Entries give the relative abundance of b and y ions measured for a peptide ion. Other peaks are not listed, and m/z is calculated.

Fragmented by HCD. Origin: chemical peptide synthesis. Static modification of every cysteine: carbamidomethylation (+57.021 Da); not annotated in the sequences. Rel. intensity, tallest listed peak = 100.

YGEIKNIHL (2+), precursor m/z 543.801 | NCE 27
132.102 53 y1
221.092 38 b2
269.161 48 y2
350.135 74 b3
369.237 11 y6(2+)
382.245 6 y3
433.758 18 y7(2+)
462.269 73 y8(2+)
463.219 9 b4
478.253 100 b8(2+)
496.288 18 y4
624.383 51 y5
705.357 14 b6
737.467 38 y6
818.441 49 b7
866.509 13 y7
923.531 28 y8
955.500 12 b8

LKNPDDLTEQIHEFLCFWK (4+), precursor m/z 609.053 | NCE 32
147.113 61 y1
242.186 27 b2
284.658 9 b5(2+)
333.192 27 y2
342.172 14 b6(2+)
356.229 25 b3
449.237 5 b8(2+)
480.261 9 y3
568.309 9 b5
583.776 25 y8(2+)
640.291 27 y4
683.336 59 b6
693.328 7 y16(3+)
704.348 11 y10(2+)
753.375 14 y5
768.869 50 y11(2+)
774.040 5 y18(3+)
796.420 11 b7
819.393 100 y12(2+)
875.935 14 y13(2+)
897.468 7 b8
900.444 32 y6
933.448 18 y14(2+)
1029.486 32 y7
1039.488 9 y16(2+)
1166.545 43 y8

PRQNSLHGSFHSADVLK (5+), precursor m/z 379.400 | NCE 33
127.584 3 b2(2+)
147.113 100 y1
191.614 4 b3(2+)
248.635 14 b4(2+)
254.161 53 b2
260.197 61 y2
278.484 15 b7(3+)
292.151 32 b5(2+)
297.491 4 b8(3+)
326.502 3 b9(3+)
359.265 22 y3
382.220 14 b3
385.214 4 y7(2+)
417.222 45 b7(2+)
421.211 20 b11(3+)
445.733 38 b8(2+)
450.222 17 b12(3+)
473.901 9 b13(3+)
474.292 24 y4
489.249 66 b9(2+)
496.263 25 b4
512.243 25 b14(3+)
530.775 4 y10(2+)
545.329 14 y5
562.783 39 b10(2+)
583.295 69 b5
631.313 8 b11(2+)
632.361 18 y6
696.379 83 b6
710.347 3 b13(2+)
769.420 3 y7
833.438 7 b7

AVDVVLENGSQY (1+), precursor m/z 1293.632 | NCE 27
286.140 13 b3
310.140 15 y2
385.208 79 b4
397.172 7 y3
484.277 100 b5
568.236 33 y5
597.361 68 b6
697.279 45 y6
726.403 88 b7
810.363 82 y7
840.446 39 b8
897.468 67 b9
909.431 23 y8
984.500 42 b10
1123.527 6 y10